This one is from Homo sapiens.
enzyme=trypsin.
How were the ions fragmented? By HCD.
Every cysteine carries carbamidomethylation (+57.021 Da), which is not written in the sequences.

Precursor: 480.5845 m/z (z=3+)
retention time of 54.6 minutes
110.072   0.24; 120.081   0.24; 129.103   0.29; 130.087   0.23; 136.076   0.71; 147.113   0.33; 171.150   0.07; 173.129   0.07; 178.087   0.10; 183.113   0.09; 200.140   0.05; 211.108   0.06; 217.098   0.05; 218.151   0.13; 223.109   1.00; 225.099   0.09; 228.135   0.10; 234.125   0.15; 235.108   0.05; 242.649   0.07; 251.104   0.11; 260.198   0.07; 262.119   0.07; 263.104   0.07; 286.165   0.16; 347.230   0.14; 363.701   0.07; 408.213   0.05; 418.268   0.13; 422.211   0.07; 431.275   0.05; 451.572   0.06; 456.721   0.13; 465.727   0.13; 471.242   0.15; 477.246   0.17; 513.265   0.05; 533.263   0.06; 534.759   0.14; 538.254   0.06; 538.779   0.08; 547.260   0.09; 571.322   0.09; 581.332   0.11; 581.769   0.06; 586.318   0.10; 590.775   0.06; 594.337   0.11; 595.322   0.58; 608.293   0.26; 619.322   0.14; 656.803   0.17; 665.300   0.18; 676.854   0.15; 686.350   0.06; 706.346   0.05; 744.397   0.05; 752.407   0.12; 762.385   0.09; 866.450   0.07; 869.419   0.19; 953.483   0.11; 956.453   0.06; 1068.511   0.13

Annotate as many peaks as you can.
147.113,y1 +K
260.198,y2 +L
347.230,y3 +S
242.649,y4++ +H
571.322,y5 +S
286.165,y5++
686.350,y6 +D
538.779,y9++ +RAY
595.322,y10++ +I
676.854,y11++ +Y
451.572,y11+++
251.104,b2 +SY
869.419,b7
956.453,b8 +S
547.260,b9++ +H
590.775,b10++ +S
129.103,y1-H2O
130.087,y1-NH3
586.318,y10-H2O++
538.254,b9-H2O++
581.769,b10-H2O++
223.109,a2
225.099,internal SH
235.108,internal AY
110.072,immonium H
136.076,immonium Y

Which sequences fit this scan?
SYIRAYDSHSLK [0.99]
Probable co-eluting peptide: INFDSNSAYRQK/3 at m/z 481.58, with b2 228.135, y3 431.275, y4 594.337, y6 752.407, y7 866.450, y8 953.483, y9 1068.511